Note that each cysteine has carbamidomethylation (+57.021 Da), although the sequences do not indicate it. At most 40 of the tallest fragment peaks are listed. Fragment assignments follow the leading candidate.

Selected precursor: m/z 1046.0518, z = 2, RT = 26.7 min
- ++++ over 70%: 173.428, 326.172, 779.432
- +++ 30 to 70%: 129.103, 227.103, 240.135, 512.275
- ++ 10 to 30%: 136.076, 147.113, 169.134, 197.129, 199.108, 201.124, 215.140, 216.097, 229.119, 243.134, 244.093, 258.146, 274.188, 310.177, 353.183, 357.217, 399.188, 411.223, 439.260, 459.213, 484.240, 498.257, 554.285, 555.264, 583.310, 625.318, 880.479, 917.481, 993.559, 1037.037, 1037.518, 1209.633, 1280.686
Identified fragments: 147.113 -> y1, 310.177 -> y2, 411.223 -> y3, 512.275 -> y4, 779.432 -> y7, 880.479 -> y8, 993.559 -> y9, 1209.633 -> y11, 1280.686 -> y12, 917.481 -> y17^2, 258.146 -> b2, 484.240 -> b4, 583.310 -> b5, 129.103 -> y1-H2O, 240.135 -> b2-H2O, 1037.037 -> precursor-H2O^2, 1037.518 -> precursor-NH3^2, 197.129 -> internal LT-H2O, 199.108 -> internal TP, 201.124 -> internal VT, 215.140 -> internal LT, 227.103 -> internal PE, 229.119 -> internal EV, 243.134 -> internal EL, 326.172 -> internal PEV, 439.260 -> internal PEVI, 554.285 -> internal PEVID, 625.318 -> internal PEVIDA, 136.076 -> immonium Y
Best hit: EKPEVIDASELTPAVTTYK
Posterior probability: 99%
Mods: none | Mass error: +5.1 ppm | Explained intensity: 77% | Bonds covered: 12 of 18 | Source protein: Immunoglobulin G-binding protein G (spg, P06654) | Species: Streptococcus sp. | Termini: one end was not made by the enzyme

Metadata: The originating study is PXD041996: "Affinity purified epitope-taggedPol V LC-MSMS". Taxonomy: Arabidopsis thaliana. Experimental condition: strain: T87 cell line; material: cultured cells; genotype: stably expressing 3xFLAG-10xHis-NRPE1 and GFP; extract: anti-FLAG affinity purified Pol V complex; medium: JPL3 medium. The protease used was trypsin. Fragmentation by HCD; spectra measured on Q Exactive.